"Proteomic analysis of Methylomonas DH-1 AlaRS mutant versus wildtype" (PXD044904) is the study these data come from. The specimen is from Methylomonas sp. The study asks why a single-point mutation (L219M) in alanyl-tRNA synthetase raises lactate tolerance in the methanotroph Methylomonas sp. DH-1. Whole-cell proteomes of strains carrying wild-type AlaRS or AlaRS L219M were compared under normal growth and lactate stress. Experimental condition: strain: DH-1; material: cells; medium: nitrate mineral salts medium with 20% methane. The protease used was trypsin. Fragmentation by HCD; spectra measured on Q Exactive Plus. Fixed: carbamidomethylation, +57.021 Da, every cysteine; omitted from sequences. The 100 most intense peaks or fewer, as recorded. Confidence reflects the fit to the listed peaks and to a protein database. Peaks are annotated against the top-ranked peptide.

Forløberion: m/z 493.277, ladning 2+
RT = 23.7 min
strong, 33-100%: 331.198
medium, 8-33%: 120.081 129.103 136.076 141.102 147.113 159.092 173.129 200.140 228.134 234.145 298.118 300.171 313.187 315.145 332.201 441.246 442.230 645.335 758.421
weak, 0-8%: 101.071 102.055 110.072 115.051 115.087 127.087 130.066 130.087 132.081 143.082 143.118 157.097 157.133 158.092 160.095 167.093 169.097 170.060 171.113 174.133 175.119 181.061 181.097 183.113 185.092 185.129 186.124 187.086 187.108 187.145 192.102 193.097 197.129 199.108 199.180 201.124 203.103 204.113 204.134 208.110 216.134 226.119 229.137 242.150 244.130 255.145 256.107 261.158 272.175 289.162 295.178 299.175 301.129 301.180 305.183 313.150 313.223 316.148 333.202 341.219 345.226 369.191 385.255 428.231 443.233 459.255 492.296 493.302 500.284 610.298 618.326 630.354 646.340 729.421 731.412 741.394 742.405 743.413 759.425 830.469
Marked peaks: 101.071 immonium Q; 115.051 b2; 129.103 y1-H2O; 130.087 y1-NH3; 143.118 internal GI-CO; 147.113 y1; 157.097 internal PS-CO; 159.092 immonium W; 160.095 immonium W isotope; 171.113 internal GI; 185.092 internal PS; 200.140 a3; 216.134 y2-H2O; 226.119 internal QP; 228.134 b3; 229.137 b3 isotope; 234.145 y2; 272.175 internal IW-CO; 300.171 internal IW; 313.150 internal QPS; 313.187 y3-H2O; 313.223 a4; 315.145 internal WQ; 316.148 internal WQ isotope; 331.198 y3; 332.201 y3 isotope; 333.202 y3 2nd isotope; 341.219 b4; 428.231 internal IWQ; 441.246 y4-H2O; 442.230 y4-NH3; 443.233 y4-NH3 isotope; 459.255 y4; 645.335 y5; 646.340 y5 isotope; 741.394 y6-NH3; 758.421 y6; 759.425 y6 isotope
Sequences that fit:
1) GGIIWQPSK 0.50
2) GGLIWQPSK 0.50
Mass alone cannot separate the I and L versions.
Neutral mass: 984.539 Da